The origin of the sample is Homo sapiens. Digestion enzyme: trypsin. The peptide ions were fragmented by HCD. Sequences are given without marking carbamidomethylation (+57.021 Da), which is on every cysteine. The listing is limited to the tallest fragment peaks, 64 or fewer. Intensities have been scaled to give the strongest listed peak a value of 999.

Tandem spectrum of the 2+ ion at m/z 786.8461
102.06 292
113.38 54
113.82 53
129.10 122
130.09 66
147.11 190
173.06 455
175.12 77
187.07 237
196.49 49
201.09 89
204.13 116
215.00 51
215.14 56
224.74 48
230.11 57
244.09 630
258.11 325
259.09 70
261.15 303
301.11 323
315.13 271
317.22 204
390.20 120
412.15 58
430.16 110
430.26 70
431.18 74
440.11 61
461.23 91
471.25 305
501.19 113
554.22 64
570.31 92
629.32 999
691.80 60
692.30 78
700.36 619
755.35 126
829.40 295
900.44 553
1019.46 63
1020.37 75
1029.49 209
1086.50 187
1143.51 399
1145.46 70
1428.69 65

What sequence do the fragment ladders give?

Precursor (2+) at m/z 786.8461: neutral mass 1571.678 Da.

y ladder from the C-terminus, baseline water + proton = 19.018:
y1 147.11: +128.09 = K
y2 204.13: +57.02 = G
y3 261.15: +57.02 = G
y4 390.20: +129.05 = E
y5 461.23: +71.03 = A
y7 629.32: +168.09 = tentatively A + P, order unknown
y8 700.36: +71.04 = A
y9 829.40: +129.04 = E
y10 900.44: +71.04 = A
y11 1029.49: +129.05 = E
y12 1086.50: +57.01 = G
y13 1143.51: +57.01 = G
The last y ion falls 429.17 short of MH+, which corresponds to an unassigned stretch

b series, read from the N-terminus, beginning at a proton (1.007):
b ion 173.06: +172.05 = tentatively D + G, order unknown
b ion 244.09: +71.03 = A
b ion 301.11: +57.02 = G
b ion 430.16: +129.05 = E

From these steps alone: (172.05 Da)AGEGGEAEA(168.09 Da)AEGGK.

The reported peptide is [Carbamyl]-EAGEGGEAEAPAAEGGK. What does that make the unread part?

The gap of 172.05 is [Carbamyl]-E, calculated 172.048.
The gap of 168.09 is PA, calculated 168.090.
Total: 1571.670 Da calculated, 1571.678 Da from the precursor.

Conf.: 0.99
Identified fragments: 147.11 is y1, 204.13 is y2, 261.15 is y3, 390.20 is y4, 461.23 is y5, 629.32 is y7, 700.36 is y8, 829.40 is y9, 900.44 is y10, 1029.49 is y11, 1086.50 is y12, 1143.51 is y13, 173.06 is b1, 244.09 is b2, 301.11 is b3, 430.16 is b4, 129.10 is y1-H2O, 130.09 is y1-NH3, 691.80 is y16-H2O++, 692.30 is y16-NH3++, 412.15 is b4-H2O, 187.07 is int(GE), 201.09 is int(EA), 258.11 is int(AGE), 315.13 is int(AGEG), 102.06 is imm(E)